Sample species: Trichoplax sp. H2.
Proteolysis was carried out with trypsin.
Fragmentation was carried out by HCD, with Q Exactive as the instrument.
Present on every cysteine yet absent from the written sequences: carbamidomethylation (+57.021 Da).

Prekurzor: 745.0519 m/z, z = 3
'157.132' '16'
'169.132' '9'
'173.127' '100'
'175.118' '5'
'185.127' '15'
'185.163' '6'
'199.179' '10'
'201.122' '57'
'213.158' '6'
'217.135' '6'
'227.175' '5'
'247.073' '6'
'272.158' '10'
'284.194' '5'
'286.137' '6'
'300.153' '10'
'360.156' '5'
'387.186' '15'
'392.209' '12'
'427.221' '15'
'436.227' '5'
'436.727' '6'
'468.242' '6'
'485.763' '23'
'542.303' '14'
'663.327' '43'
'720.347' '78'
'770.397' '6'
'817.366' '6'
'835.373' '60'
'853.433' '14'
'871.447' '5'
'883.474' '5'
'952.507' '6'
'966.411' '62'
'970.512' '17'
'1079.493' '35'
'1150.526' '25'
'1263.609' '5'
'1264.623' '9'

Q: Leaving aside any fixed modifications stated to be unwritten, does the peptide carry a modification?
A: No reportable modification.

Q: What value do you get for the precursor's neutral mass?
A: That works out to 2232.134 Da: (m/z − 1.00728) × 3.

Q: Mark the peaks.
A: 392.209 (y4), 663.327 (y7 +PSS), 720.347 (y8 +G), 835.373 (y9 +D), 966.411 (y10 +M), 1079.493 (y11 +I), 1150.526 (y12 +A), 1263.609 (y13 +L), 201.122 (b2 +TV), 272.158 (b3 +A), 387.186 (b4 +D), 871.447 (b9), 970.512 (b10 +V), 817.366 (y9-H2O), 468.242 (b5-H2O), 853.433 (b9-H2O), 952.507 (b10-H2O), 173.127 (a2), 157.132 (int. LA-CO), 185.127 (int. LA), 185.163 (int. VL-CO), 213.158 (int. VL), 247.073 (int. MD), 284.194 (int. VLA), 286.137 (int. VAD), 360.156 (int. IMD)

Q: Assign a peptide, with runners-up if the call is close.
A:
* TVADVAQSVVLAIMDGPSSSSAK 0.99